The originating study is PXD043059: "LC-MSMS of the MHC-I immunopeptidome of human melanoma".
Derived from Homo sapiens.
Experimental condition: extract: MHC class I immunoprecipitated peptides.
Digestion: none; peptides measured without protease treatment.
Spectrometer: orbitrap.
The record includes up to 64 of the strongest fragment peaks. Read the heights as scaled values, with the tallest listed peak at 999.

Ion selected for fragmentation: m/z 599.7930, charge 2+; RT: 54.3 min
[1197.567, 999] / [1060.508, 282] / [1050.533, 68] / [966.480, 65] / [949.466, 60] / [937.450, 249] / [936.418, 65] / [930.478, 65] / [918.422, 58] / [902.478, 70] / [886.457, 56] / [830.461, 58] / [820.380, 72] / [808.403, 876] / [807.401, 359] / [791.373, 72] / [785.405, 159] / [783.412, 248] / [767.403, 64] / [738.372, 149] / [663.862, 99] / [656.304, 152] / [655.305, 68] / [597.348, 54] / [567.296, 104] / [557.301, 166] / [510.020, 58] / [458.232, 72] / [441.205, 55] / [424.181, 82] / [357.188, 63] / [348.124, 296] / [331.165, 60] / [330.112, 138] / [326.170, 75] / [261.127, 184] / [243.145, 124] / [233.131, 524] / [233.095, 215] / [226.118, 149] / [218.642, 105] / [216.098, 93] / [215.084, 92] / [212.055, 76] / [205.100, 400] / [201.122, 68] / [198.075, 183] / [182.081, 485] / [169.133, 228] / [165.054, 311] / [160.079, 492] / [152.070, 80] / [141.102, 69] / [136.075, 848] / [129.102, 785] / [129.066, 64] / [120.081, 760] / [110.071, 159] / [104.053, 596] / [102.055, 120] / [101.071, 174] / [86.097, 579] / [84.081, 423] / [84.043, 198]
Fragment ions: 182.081 [y1 +Y] | 738.372 [y6] | 966.480 [y8 +DL] | 233.095 [b2 +MT] | 348.124 [b3 +D] | 918.422 [b8] | 949.466 [y8-NH3] | 215.084 [b2-H2O] | 330.112 [b3-H2O] | 205.100 [a2] | 357.188 [internal-NNK] | 458.232 [internal-TNNK] | 84.081 [imm K-NH3] | 86.097 [imm L/I] | 104.053 [imm M] | 136.075 [imm Y]
Peptide call: MTDLTNNKVY, secure, 99%
PTMs: none
Monoisotopic mass: 1197.5700 Da
Precursor mass error: +1.2 ppm
Matched intensity: 32%
Bond coverage: 5 of 9
Taxon: Homo sapiens
Order taken from the database: M1-T2, T5-K8